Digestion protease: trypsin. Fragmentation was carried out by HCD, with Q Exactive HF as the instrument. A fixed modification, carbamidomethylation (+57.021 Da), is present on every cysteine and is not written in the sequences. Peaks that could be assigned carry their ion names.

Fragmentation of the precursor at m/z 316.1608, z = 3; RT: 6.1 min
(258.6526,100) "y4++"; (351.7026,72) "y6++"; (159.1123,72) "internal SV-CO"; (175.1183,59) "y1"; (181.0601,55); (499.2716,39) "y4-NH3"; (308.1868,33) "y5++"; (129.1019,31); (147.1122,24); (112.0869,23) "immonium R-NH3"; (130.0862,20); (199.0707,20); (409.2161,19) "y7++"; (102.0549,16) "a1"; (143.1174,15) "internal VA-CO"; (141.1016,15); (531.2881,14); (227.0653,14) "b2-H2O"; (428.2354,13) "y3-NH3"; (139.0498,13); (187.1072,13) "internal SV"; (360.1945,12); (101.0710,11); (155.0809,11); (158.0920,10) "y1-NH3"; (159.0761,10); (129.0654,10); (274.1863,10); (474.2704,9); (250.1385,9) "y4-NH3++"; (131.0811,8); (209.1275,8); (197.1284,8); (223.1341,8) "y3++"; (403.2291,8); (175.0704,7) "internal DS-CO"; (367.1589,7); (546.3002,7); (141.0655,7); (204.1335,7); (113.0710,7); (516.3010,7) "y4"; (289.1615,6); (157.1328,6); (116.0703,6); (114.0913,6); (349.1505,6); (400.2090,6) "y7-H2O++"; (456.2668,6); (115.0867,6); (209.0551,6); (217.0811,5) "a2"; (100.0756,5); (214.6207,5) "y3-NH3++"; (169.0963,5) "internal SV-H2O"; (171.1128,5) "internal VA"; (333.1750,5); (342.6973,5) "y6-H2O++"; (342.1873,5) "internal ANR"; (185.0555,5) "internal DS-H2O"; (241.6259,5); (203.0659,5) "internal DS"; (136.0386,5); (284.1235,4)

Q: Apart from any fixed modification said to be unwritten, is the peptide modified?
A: No.

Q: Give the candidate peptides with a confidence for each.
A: EDSVANRR (99%)

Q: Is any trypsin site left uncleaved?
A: Number missed: 1, directly after R7.

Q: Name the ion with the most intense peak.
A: The peak at m/z 258.6526 is y4++: the last 4 residues (ANRR), charge 2+.